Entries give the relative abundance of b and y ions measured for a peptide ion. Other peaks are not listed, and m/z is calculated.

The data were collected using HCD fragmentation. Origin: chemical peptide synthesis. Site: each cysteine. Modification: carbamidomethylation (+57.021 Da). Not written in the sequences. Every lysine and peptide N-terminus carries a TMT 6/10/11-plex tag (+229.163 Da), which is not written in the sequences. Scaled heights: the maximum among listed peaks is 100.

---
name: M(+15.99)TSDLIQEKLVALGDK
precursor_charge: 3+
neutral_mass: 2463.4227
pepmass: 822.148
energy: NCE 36
peakList:
  376.2757: 100  # y1+
  377.2056: 11  # b1+
  491.3027: 7  # y2+
  548.3242: 50  # y3+
  651.4315: 32  # y8++
  661.4082: 36  # y4+
  680.3123: 18  # b4+
  715.9528: 14  # y9++
  732.4453: 64  # y5+
  760.9233: 14  # b9++
  779.9821: 21  # y10++
  793.3963: 11  # b5+
  817.4654: 32  # b10++
  831.5137: 39  # y6+
  836.5241: 14  # y11++
  866.9996: 18  # b11++
  893.0662: 36  # y12++
  902.5182: 14  # b12++
  906.4804: 7  # b6+
  944.5978: 25  # y7+
  950.5796: 7  # y13++
  959.0602: 7  # b13++
  994.0956: 57  # y14++
  1034.5389: 4  # b7+
  1044.6195: 29  # y15++
  1163.5815: 4  # b8+
  1301.8557: 4  # y8+
  1430.8983: 4  # y9+

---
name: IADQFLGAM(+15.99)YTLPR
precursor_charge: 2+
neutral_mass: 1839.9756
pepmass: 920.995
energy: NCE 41
peakList:
  175.1190: 22  # y1+
  272.1717: 39  # y2+
  343.2543: 59  # b1+
  385.2558: 31  # y3+
  414.2914: 26  # b2+
  486.3035: 9  # y4+
  529.3184: 100  # b3+
  649.3668: 14  # y5+
  657.3769: 53  # b4+
  804.4453: 47  # b5+
  917.5294: 14  # b6+
  974.5508: 22  # b7+
  1045.5880: 14  # b8+

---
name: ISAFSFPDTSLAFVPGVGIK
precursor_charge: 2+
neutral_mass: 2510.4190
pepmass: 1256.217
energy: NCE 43
peakList:
  343.2543: 50  # b1+
  376.2757: 64  # y1+
  430.2863: 60  # b2+
  489.3598: 15  # y2+
  501.3234: 67  # b3+
  546.3813: 44  # y3+
  645.4497: 11  # y4+
  648.3918: 63  # b4+
  702.4711: 11  # y5+
  735.4238: 71  # b5+
  799.5239: 100  # y6+
  882.4922: 45  # b6+
  898.5923: 8  # y7+
  1045.6608: 3  # y8+
  1094.5720: 13  # b8+
  1116.6979: 2  # y9+
  1195.6196: 4  # b9+
  1282.6517: 5  # b10+
  1395.7357: 5  # b11+
  1466.7728: 5  # b12+
  1613.8413: 2  # b13+

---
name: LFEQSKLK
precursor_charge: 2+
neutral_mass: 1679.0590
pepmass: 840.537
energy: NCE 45
peakList:
  343.2543: 100  # b1+
  376.2757: 58  # y1+
  489.3598: 31  # y2+
  490.3227: 47  # b2+
  619.3653: 53  # b3+
  747.4238: 33  # b4+
  834.4559: 25  # b5+
  846.6177: 8  # y3+
  933.6497: 16  # y4+
  1061.7083: 10  # y5+
  1190.7509: 11  # y6+
  1191.7137: 13  # b6+
  1337.8193: 9  # y7+

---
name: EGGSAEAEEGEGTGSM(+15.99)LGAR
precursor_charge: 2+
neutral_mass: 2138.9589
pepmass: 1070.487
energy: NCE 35
peakList:
  175.1190: 48  # y1+
  246.1561: 6  # y2+
  303.1775: 16  # y3+
  359.2128: 76  # b1+
  416.2616: 18  # y4+
  560.2878: 45  # b4+
  631.3249: 45  # b5+
  707.3505: 5  # y7+
  760.3675: 100  # b6+
  808.3982: 4  # y8+
  831.4046: 48  # b7+
  865.4196: 17  # y9+
  960.4471: 80  # b8+
  994.4622: 5  # y10+
  1051.4836: 16  # y11+
  1089.4897: 77  # b9+
  1146.5112: 23  # b10+
  1180.5262: 11  # y12+
  1275.5538: 61  # b11+
  1309.5688: 4  # y13+
  1332.5753: 16  # b12+
  1380.6060: 16  # y14+
  1433.6229: 10  # b13+
  1490.6444: 11  # b14+
  1509.6486: 5  # y15+
  1577.6765: 10  # b15+
  1580.6857: 5  # y16+
  1724.7119: 5  # b16+
  1781.7606: 10  # y19+
  1965.8545: 5  # b19+

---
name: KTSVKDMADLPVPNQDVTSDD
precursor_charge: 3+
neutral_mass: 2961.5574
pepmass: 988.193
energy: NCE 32
peakList:
  249.0717: 9  # y2+
  336.1038: 4  # y3+
  437.1514: 8  # y4+
  587.4281: 5  # b1+
  616.4207: 4  # b5++
  673.9341: 26  # b6++
  739.4544: 6  # b7++
  774.9730: 7  # b8++
  832.4865: 100  # b9++
  889.0284: 55  # b10++
  937.5549: 33  # b11++
  987.0891: 92  # b12++
  990.4011: 19  # y9+
  1092.6370: 3  # b14++
  1214.1797: 4  # b16++
  1346.8611: 2  # b6+

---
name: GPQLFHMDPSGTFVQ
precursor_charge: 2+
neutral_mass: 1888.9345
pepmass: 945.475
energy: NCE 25
peakList:
  147.0764: 9  # y1+
  246.1448: 2  # y2+
  287.1917: 2  # b1+
  512.3030: 2  # b3+
  578.2946: 16  # b8++
  625.3871: 5  # b4+
  626.8209: 3  # b9++
  670.3370: 9  # b10++
  698.8477: 8  # b11++
  735.3672: 26  # y7+
  749.3715: 23  # b12++
  772.4555: 16  # b5+
  822.9057: 59  # b13++
  850.3941: 5  # y8+
  872.4399: 100  # b14++
  909.5144: 11  # b6+
  1040.5549: 13  # b7+
  1118.4935: 4  # y10+
  1155.5818: 36  # b8+

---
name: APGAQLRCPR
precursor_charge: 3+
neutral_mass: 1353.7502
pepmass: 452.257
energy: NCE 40
peakList:
  175.1190: 64  # y1+
  272.1717: 31  # y2+
  301.2073: 74  # b1+
  351.1974: 5  # y5++
  398.2601: 7  # b2+
  432.2024: 22  # y3+
  450.7452: 3  # y7++
  455.2816: 100  # b3+
  462.2849: 9  # b7++
  479.2560: 8  # y8++
  526.3187: 48  # b4+
  527.7823: 59  # y9++
  542.3002: 4  # b8++
  654.3773: 16  # b5+
  767.4613: 3  # b6+